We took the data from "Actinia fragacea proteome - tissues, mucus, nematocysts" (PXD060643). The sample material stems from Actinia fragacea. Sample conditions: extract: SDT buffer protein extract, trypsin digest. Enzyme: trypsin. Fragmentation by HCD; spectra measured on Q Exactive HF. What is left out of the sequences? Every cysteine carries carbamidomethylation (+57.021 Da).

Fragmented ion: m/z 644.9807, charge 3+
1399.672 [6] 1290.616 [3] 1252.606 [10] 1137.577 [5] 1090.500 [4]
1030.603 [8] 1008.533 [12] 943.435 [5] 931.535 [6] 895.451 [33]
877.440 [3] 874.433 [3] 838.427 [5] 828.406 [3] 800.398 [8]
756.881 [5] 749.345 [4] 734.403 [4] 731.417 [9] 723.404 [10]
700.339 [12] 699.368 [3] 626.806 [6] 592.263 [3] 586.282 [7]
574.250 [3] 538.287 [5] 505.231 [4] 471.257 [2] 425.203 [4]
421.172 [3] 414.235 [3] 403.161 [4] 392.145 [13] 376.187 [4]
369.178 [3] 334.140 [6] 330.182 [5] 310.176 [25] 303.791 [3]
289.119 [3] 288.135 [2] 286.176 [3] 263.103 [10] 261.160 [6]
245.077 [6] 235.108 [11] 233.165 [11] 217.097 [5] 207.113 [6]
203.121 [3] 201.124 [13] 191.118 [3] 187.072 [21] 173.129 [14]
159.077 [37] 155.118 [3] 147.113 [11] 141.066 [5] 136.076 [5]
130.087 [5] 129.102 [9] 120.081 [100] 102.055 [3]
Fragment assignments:
- y1 +K, 147.113
- y2 +Y, 310.176
- y3 +D, 425.203
- y4 +L, 538.287
- y6 +GK, 723.404
- y7 +D, 838.427
- y8 +G, 895.451
- y9 +I, 1008.533
- y10 +E, 1137.577
- y11 +D, 1252.606
- y11^2, 626.806
- y12 +F, 1399.672
- y12^2, 700.339
- y13^2 +L, 756.881
- y14^2 +S, 800.398
- b2 +DA, 187.072
- b3 +F, 334.140
- b4 +S, 421.172
- y1-H2O, 129.102
- y1-NH3, 130.087
- y8-H2O, 877.440
- b4-H2O, 403.161
- a2, 159.077
- internal-SL-CO, 173.129
- internal-SL, 201.124
- internal-FS-CO, 207.113
- internal-FS-H2O, 217.097
- internal-LF-CO, 233.165
- internal-FS, 235.108
- internal-DE, 245.077
- internal-LF, 261.160
- internal-FD, 263.103
- internal-LFD, 376.187
- internal-FDE, 392.145
- internal-DGKL, 414.235
- internal-LFDE, 505.231
- Imm-E, 102.055
- Imm-F, 120.081
- Imm-Y, 136.076
Top hit: DAFSLFDEIGDGKLDYK
Confidence in the match: secure, 99%
Other possibilities: none close
Modifications: none
Formula: C88H129N19O30
Theoretical neutral mass: 1931.9153 Da
Precursor error: +2.6 ppm
Cleavages seen: 14 of 16
From protein: Myosin-2 essential light chain-like (LOC116306524, A0A6P8J4P7)
Cleavage: one end was not made by the enzyme